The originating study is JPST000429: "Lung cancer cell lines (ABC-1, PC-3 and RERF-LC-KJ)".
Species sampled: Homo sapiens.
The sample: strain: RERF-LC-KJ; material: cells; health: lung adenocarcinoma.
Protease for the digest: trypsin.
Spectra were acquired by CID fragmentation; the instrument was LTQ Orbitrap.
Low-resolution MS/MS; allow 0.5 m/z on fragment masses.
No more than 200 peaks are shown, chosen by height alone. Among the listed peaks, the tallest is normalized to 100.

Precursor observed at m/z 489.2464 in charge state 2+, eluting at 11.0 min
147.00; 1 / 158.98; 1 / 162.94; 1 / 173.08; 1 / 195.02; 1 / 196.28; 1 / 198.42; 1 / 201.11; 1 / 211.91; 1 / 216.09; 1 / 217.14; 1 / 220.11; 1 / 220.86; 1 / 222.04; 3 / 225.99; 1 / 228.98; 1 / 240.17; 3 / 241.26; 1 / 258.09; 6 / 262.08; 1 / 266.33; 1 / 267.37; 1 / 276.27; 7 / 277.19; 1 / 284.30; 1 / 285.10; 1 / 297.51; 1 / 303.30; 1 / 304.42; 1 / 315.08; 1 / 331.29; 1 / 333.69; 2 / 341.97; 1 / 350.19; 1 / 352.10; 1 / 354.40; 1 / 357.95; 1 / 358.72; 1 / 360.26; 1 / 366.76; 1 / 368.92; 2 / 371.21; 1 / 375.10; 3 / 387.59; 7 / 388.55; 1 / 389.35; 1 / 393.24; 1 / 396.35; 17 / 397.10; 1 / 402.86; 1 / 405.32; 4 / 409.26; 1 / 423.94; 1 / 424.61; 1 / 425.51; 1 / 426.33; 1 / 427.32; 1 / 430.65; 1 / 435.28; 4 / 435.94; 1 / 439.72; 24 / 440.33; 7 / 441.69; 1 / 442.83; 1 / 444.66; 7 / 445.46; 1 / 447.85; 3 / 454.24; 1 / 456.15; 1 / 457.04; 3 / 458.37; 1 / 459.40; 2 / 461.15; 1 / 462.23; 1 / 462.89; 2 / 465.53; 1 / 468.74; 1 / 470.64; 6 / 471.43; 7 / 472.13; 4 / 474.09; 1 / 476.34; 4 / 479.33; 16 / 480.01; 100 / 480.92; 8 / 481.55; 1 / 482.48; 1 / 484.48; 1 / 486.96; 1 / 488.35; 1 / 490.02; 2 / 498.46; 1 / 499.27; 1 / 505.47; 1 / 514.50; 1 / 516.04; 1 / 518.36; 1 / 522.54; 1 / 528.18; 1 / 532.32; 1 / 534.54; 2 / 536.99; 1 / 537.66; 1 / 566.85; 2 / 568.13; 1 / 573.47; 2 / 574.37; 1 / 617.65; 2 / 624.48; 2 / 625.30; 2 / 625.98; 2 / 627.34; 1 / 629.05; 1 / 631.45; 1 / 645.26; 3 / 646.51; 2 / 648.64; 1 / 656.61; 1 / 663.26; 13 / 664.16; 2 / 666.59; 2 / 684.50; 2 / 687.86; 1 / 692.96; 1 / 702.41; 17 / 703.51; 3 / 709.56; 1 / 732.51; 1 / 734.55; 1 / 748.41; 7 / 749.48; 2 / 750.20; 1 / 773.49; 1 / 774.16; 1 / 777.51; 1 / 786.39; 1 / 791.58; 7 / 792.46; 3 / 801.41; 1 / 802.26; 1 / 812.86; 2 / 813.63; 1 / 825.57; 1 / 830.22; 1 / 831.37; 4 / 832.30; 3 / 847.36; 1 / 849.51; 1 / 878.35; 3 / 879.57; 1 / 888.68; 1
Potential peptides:
- VSKEEEEK: 0.99
Calculated monoisotopic mass: 976.4713 Da
Precursor error: +7.1 ppm
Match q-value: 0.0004
Protein match: Ribonucleoside-diphosphate reductase large subunit (RRM1, P23921)
Taxon: Homo sapiens
Observed mass: 976.478 Da
Residues the ladder does not order: none
Labelled peaks:
- 276.27: y2+
- 396.35: y6++
- 405.32: y3+
- 439.72: y7++
- 480.01: parent-H2O++
- 663.26: y5+
- 664.16: y5+ 13C
- 702.41: b6+
- 703.51: b6+ 13C
- 791.58: y6+
- 792.46: y6+ 13C
- 831.37: b7+